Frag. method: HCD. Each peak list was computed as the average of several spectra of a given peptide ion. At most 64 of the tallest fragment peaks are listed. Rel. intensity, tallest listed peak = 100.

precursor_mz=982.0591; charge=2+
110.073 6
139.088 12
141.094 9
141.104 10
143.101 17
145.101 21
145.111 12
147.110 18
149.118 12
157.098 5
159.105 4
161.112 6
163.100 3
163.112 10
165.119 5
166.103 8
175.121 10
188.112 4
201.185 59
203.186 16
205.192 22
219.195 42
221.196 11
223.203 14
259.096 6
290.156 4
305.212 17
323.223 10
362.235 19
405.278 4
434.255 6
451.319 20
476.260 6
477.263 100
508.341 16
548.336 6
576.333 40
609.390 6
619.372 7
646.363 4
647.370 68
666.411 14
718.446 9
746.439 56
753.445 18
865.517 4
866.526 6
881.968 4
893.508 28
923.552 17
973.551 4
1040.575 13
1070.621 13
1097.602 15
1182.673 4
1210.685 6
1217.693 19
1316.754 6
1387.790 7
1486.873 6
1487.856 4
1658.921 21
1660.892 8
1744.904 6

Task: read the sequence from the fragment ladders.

In neutral form, the 2+ precursor at m/z 982.0591 has a mass of 1962.104 Da.

y series (read from the C-terminus; start 19.018, water plus a proton):
y1 451.319: +432.301 = K(+304.21)
y2 508.341: +57.022 = G
y3 609.390: +101.049 = T
y4 666.411: +57.021 = G
y5 753.445: +87.034 = S
y6 866.526: +113.081 = L/I
y7 923.552: +57.026 = G
y8 1070.621: +147.069 = F
y9 1217.693: +147.072 = F
y10 1316.754: +99.061 = V
y11 1387.790: +71.036 = A
y12 1486.873: +99.083 = V
The last y ion falls 476.24 short of MH+, which corresponds to a gap that may be D + G, after taking off the terminal +304.21 (this step gives no order)

b series, N-terminal end first, starting from the mass of a proton (1.007):
b1 362.235: +361.228 = G with the terminal +304.21
b2 477.263: +115.028 = D
b3 576.333: +99.070 = V
b4 647.370: +71.037 = A
b5 746.439: +99.069 = V
b6 893.508: +147.069 = F
b7 1040.575: +147.067 = F
b8 1097.602: +57.027 = G
b9 1210.685: +113.083 = L/I

This spectrum was matched to [iTRAQ8plex]-GDVAVFFGLSGTGK[iTRAQ8plex], which has a computed mass of 1962.104 Da. The steps do not tell L from I, so the letters chosen there are not shown by the ladders.

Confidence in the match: near certain
Explained peaks:
intact tag	305.212
b1	362.235
y1	451.319
b2	477.263
y2	508.341
a3	548.336
b3	576.333
y3	609.390
a4	619.372
b4	647.370
y4	666.411
a5	718.446
b5	746.439
y5	753.445
a6	865.517
y6	866.526
b6	893.508
y7	923.552
prec-NH3 2+	973.551
b7	1040.575
y8	1070.621
b8	1097.602
a9	1182.673
b9	1210.685
y9	1217.693
y10	1316.754
y11	1387.790
y12	1486.873
y12 isotope	1487.856